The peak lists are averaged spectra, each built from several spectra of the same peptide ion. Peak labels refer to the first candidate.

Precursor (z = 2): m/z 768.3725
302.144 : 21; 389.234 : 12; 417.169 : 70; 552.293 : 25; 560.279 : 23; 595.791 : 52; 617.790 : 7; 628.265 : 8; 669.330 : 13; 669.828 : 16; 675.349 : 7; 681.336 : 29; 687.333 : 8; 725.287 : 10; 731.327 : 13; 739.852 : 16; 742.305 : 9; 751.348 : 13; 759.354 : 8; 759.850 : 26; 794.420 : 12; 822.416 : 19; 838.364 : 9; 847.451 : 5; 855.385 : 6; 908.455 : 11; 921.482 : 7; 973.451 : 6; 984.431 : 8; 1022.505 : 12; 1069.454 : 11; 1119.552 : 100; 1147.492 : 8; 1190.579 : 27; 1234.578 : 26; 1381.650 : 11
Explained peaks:
  302.144 b3
  389.234 y3
  417.169 b4
  552.293 y4
  560.279 y9 2+
  617.790 y10 2+
  628.265 b6
  681.336 y5
  725.287 b7-NH3
  731.327 y12-NH3 2+
  739.852 y12 2+
  742.305 b7
  759.354 precursor-H2O 2+
  759.850 precursor-NH3 2+
  794.420 y6
  838.364 b8-NH3
  855.385 b8
  908.455 y7
  984.431 b9
  1022.505 y8
  1119.552 y9
  1147.492 b10
  1234.578 y10
  1381.650 y11
Possible identities: {"GPFDPNNIEYLEK": 0.99}
Formula: C70H102N16O23; Share of listed intensity explained: 72%; Order not fixed by the main ion series: L11-K13

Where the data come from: The specimen is from Zea mays. Method used for fragmentation: CID.